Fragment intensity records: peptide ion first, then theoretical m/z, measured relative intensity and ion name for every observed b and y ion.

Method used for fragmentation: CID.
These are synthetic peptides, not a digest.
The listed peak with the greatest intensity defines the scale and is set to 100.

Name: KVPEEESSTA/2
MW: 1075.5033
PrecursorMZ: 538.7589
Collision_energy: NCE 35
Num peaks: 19
191.10 9 y2+
228.17 22 b2+
278.13 6 y3+
292.16 3 b5++
325.22 1 b3+
365.17 13 y4+
400.20 6 b7++
454.27 21 b4+
494.21 100 y5+
494.24 100 b9++
583.31 19 b5+
623.25 19 y6+
712.35 26 b6+
752.29 8 y7+
799.38 10 b7+
849.35 78 y8+
886.42 15 b8+
948.42 6 y9+
987.46 9 b9+

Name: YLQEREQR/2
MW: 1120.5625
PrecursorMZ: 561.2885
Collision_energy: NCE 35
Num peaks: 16
175.12 12 y1+
277.15 6 b2+
294.66 24 y4++
303.18 88 y2+
359.19 10 y5++
410.20 4 b6++
423.21 8 y6++
432.22 14 y3+
534.26 3 b4+
588.32 10 y4+
690.36 9 b5+
717.36 7 y5+
819.40 100 b6+
845.42 3 y6+
947.46 14 b7+
958.51 2 y7+

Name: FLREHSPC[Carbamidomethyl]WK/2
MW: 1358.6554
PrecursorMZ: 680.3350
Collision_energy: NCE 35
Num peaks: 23
261.16 2 b2+
333.19 28 y2+
339.16 1 y5++
407.69 1 y6++
417.26 13 b3+
434.23 5 b7++
472.21 1 y7++
493.22 18 y3+
514.24 30 b8++
546.30 25 b4+
550.26 16 y8++
590.28 94 y4+
606.80 6 y9++
607.28 88 b9++
683.36 7 b5+
770.39 100 b6+
814.37 15 y6+
867.45 4 b7+
943.41 8 y7+
1027.48 21 b8+
1099.51 4 y8+
1212.59 1 y9+
1213.56 17 b9+

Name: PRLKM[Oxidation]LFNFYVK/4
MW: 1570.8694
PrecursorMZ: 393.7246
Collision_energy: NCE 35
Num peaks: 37
123.59 1 y2++
127.58 1 b2++
147.11 10 y1+
165.78 1 b4+++
184.13 1 b3++
205.13 6 y3++
214.80 1 b5+++
246.18 64 y2+
248.17 2 b4++
254.16 1 b2+
278.66 28 y4++
301.51 28 b7+++
321.69 1 b5++
335.68 5 y5++
339.53 23 b8+++
367.25 5 b3+
378.23 4 b6++
388.55 1 b9+++
409.22 100 y6++
409.24 100 y3+
442.91 5 b10+++
451.77 19 b7++
465.76 1 y7++
475.93 1 b11+++
492.28 1 y11+++
495.34 2 b4+
508.79 79 b8++
539.28 1 y8++
556.31 32 y4+
582.32 91 b9++
663.85 5 b10++
670.36 11 y5+
713.39 1 b11++
755.46 1 b6+
817.42 1 y6+
902.53 1 b7+
930.51 1 y7+

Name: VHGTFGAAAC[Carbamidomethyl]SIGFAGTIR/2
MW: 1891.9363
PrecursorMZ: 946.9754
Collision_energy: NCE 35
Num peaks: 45
288.20 2 y2+
294.16 6 b3+
389.25 3 y3+
395.20 9 b4+
446.27 16 y4+
461.26 1 y9++
517.31 26 y5+
530.24 2 b11++
541.28 2 y10++
542.27 25 b5+
599.29 11 b6+
612.31 1 y12++
615.29 2 b13++
664.38 23 y6+
670.33 43 b7+
676.34 3 y14++
721.40 91 y7+
724.34 7 b15++
741.37 90 b8+
749.88 4 y15++
752.85 2 b16++
800.40 5 y16++
812.40 51 b9+
828.91 11 y17++
834.48 23 y8+
859.92 2 b18++
897.44 79 y18++
921.52 42 y9+
972.44 22 b10+
1059.47 14 b11+
1081.55 86 y10+
1152.58 100 y11+
1172.55 36 b12+
1223.62 97 y12+
1229.57 24 b13+
1294.66 31 y13+
1351.68 87 y14+
1376.64 24 b14+
1447.68 18 b15+
1498.75 42 y15+
1504.70 4 b16+
1599.79 16 y16+
1605.75 3 b17+
1656.82 99 y17+
1718.83 11 b18+